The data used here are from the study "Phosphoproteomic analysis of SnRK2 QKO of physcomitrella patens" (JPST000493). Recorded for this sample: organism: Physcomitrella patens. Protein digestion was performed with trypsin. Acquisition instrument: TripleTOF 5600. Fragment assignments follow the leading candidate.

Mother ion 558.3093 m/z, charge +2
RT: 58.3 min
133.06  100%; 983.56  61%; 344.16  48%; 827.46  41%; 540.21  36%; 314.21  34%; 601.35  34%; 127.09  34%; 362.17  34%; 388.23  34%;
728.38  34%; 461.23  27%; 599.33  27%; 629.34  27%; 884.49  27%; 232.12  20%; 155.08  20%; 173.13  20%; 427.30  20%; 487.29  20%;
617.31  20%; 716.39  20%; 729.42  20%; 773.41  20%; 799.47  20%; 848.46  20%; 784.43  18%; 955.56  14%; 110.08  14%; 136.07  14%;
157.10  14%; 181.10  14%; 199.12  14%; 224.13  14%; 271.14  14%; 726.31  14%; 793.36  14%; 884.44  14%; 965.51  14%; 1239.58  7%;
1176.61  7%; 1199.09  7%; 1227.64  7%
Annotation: 133.06 (y1 +N) | 388.23 (y4 +VGV) | 487.29 (y5 +V) | 848.46 (y8 +PTY) | 155.08 (b2 +GP) | 629.34 (b6) | 827.46 (b8 +VV) | 884.49 (b9 +G) | 983.56 (b10 +V) | 271.14 (y3-H2O) | 127.09 (a2) | 136.07 (imm Y)
ID: GPIPTYVVGVN (99%)
Modifications: none | Matched intensity: 40% | Bonds covered: 7 of 10 | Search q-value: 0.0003 | Precursor neutral mass: 1114.604 Da